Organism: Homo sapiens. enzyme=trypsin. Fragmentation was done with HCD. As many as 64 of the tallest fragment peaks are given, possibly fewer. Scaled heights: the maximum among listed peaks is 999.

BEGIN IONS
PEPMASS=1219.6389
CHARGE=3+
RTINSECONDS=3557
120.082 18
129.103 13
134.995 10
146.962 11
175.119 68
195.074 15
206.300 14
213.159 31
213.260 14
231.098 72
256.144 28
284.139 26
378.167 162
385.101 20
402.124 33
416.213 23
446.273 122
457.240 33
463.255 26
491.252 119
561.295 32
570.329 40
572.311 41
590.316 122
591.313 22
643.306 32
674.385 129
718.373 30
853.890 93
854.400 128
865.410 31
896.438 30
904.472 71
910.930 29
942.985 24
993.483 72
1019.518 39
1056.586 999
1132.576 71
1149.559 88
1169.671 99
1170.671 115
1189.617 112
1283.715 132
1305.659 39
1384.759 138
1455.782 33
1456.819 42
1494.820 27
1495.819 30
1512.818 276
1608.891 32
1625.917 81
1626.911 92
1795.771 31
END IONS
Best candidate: TEFLVQM(ox)QGVGVDNDGILVLGATNIPWVLDSAIR, probability 0.99
Matched intensity: 78%
Assigned peaks:
mz,ion
1056.586,y9
1512.818,y14
378.167,b3
1384.759,y12
1283.715,y11
674.385,y6
446.273,y4
590.316,b5
491.252,b4
1170.671,y10 isotope
1169.671,y10
1626.911,y15 isotope
1149.559,b10
1625.917,y15
231.098,b2
993.483,b8
175.119,y1
572.311,b5-H2O
1305.659,b12
402.124,internal DNDG
1455.782,y13
561.295,y5
1608.891,y15-NH3
865.410,b7
213.159,internal LV
1495.819,y14-H2O isotope
718.373,b6
256.144,internal PW-CO
1494.820,y14-H2O
463.255,a4
284.139,internal PW
120.082,imm F